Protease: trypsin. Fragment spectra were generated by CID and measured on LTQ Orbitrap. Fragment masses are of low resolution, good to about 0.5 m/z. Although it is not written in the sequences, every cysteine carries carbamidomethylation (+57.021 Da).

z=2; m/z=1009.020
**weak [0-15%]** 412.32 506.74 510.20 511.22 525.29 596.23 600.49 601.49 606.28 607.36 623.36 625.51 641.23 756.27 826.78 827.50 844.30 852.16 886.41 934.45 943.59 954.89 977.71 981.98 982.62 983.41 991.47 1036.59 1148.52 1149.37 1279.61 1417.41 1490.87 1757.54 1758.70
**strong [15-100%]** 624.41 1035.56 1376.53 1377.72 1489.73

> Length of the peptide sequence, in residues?
Number of residues: 19.

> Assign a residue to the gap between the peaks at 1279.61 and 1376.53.
Between the peaks lies a gap of 96.92, matching proline (P), for which the residue mass is 97.05.

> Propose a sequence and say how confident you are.
VTNGGVLPMITSCSPGWIK - 0.99

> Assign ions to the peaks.
412.32  b5-NH3
510.20  b6-H2O
600.49  y5
601.49  y5 iso1
623.36  b7-H2O
624.41  b7-NH3
625.51  b7-NH3 iso1
641.23  b7
934.45  y8
982.62  b10
1035.56  y9
1036.59  y9 iso1
1148.52  y10
1149.37  y10 iso1
1279.61  y11
1376.53  y12
1377.72  y12 iso1
1489.73  y13
1490.87  y13 iso1

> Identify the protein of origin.
[FeFe] hydrogenase, group A (LNN31_04065, A0ABY6HGH6, Acetobacterium wieringae), residues 288 to 306 (shared; other genes: 2).

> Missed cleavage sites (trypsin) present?
It has none.

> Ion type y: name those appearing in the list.
y5, y8, y9, y10, y11, y12 and y13.

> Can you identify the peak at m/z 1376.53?
At m/z 1376.53: y12, corresponding to the last 12 residues (PMITSCSPGWIK), charge 1+.